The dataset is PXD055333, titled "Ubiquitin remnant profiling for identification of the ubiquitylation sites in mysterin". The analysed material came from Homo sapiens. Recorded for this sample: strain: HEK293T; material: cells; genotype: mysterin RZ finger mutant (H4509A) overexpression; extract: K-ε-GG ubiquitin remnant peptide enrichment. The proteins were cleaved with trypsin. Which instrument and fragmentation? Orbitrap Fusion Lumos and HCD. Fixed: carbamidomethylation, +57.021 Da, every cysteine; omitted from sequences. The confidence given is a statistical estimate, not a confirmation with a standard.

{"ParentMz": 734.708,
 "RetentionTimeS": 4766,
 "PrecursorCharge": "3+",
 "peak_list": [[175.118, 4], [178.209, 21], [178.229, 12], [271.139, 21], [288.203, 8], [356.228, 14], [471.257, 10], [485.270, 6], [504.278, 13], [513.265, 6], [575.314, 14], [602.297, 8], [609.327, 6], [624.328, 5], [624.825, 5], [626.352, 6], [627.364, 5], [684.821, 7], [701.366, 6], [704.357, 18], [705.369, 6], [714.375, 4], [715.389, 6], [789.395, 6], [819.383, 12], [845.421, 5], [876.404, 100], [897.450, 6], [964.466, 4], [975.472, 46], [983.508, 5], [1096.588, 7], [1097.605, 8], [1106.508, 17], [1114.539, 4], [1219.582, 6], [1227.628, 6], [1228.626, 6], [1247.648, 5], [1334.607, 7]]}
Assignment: VGNIEIK(gg)DLMVGDEASELR
Confidence: 99%
Formula: C92H156N26O34S
Intensity explained: 76%
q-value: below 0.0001
Protein's organism: Homo sapiens
Measured neutral mass: 2201.102 Da
Assigned peaks:
mz,ion
175.118,y1
288.203,y2
504.278,y4
575.314,y5
704.357,y6
819.383,y7
876.404,y8
975.472,y9
1106.508,y10
1219.582,y11
1334.607,y12
845.421,y14 2+
271.139,b3
513.265,b5
626.352,b6
983.508,b8
1096.588,b9
1227.628,b10
609.327,b6-NH3
485.270,a5
356.228,int. IK(gg)
471.257,int. IK(gg)D
602.297,int. K(gg)DLM
1228.626,b10 iso1